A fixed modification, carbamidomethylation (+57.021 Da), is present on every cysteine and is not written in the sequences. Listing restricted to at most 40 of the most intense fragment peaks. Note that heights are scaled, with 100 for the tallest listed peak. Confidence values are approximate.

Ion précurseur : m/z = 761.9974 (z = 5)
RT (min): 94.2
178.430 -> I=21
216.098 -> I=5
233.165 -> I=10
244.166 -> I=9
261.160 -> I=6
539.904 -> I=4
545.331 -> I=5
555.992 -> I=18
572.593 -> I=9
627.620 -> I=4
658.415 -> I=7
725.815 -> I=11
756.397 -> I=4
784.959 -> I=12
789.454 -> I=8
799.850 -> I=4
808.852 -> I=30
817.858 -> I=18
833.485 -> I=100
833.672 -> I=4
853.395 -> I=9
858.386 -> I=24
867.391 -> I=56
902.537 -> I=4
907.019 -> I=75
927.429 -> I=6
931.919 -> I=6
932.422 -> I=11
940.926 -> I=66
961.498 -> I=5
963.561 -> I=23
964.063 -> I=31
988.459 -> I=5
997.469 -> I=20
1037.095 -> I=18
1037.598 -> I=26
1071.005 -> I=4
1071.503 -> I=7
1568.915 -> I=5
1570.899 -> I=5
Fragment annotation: 244.166: y2 +PK; 545.331: y5 +SLT; 658.415: y6 +I; 789.454: y7 +M; 902.537: y8 +L; 1568.915: y14; 784.959: y14^2; 833.485: y15^2 +P; 555.992: y15^3; 907.019: y16^2 +F; 963.561: y17^2 +I; 1037.095: y18^2 +F; 725.815: b13^2; 817.858: b15^2 +PS; 867.391: b16^2 +V; 940.926: b17^2 +F; 627.620: b17^3; 997.469: b18^2 +I; 1071.005: b19^2 +F; 808.852: b15-18^2; 858.386: b16-18^2; 931.919: b17-18^2; 988.459: b18-18^2; 233.165: int FI-28; 261.160: int FI; 932.422: b17-18^2 isotope; 964.063: y17^2 isotope; 1037.598: y18^2 isotope; 1071.503: b19^2 isotope
Best candidate: ECHKCPAPNLEGGPSVFIFPPNIKDVLMISLTPK
Chance of being right: 90%
Other possibilities: none
Molecular formula: C172H273N43O48S3
Mass error: +2.6 ppm
Matched intensity: 89%
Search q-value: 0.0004
Stretches of unproven order: E1-G13, P14-S15, P21-V26, S30-T32, P33-K34

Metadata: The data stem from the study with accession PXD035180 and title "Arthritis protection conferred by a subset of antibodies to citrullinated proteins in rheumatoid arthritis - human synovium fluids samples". Sample from Homo sapiens. Sample details: material: synovial fluid, immunoprecipitated; clinical group: rheumatoid arthritis. Digestion protease: trypsin. MS instrument: Orbitrap Fusion Lumos | fragmentation: HCD.